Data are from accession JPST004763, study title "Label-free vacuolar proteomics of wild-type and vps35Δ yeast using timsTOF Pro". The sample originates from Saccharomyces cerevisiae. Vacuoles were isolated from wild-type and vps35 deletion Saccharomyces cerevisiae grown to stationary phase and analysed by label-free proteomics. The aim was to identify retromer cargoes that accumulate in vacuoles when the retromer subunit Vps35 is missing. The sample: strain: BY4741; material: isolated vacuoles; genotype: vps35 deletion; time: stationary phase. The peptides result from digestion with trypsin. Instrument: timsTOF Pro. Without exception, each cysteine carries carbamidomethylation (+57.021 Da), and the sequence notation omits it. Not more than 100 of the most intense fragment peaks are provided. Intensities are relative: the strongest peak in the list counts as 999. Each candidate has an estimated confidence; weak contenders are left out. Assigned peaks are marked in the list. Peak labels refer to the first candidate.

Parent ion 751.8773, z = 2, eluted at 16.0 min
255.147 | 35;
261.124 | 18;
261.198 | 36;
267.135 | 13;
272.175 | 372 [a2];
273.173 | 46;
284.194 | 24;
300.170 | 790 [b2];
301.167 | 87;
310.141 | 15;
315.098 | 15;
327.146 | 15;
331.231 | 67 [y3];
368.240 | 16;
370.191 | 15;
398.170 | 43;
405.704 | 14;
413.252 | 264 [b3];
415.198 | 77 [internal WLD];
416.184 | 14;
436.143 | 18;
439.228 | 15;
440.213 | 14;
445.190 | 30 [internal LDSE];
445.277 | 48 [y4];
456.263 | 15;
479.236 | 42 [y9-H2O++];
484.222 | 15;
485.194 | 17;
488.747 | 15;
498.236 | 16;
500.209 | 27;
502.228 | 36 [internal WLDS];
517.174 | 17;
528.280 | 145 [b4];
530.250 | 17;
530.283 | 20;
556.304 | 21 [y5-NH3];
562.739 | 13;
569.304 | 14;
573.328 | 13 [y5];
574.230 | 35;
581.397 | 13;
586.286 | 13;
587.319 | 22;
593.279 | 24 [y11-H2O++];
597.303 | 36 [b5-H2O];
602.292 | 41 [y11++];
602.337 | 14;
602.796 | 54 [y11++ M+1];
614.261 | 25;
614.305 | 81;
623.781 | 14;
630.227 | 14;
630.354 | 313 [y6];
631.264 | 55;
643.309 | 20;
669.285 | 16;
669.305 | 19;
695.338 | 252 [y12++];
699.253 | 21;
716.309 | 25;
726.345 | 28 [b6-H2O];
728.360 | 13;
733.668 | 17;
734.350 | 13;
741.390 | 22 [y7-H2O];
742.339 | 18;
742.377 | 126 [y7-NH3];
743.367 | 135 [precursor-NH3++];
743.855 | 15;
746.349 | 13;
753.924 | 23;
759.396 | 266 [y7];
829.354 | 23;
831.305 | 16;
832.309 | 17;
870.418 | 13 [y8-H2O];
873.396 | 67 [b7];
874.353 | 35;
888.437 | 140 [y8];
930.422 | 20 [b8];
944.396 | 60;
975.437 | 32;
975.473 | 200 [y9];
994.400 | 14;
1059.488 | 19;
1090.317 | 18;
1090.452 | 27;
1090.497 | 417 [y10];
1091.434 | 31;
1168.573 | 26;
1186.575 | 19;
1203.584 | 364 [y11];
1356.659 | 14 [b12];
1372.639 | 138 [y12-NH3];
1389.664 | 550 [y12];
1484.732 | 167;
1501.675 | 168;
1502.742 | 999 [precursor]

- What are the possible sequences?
  IWLDSEEGQNAIK
Probability: 99%

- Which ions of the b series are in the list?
  b2, b3, b4, b7, b8 and b12.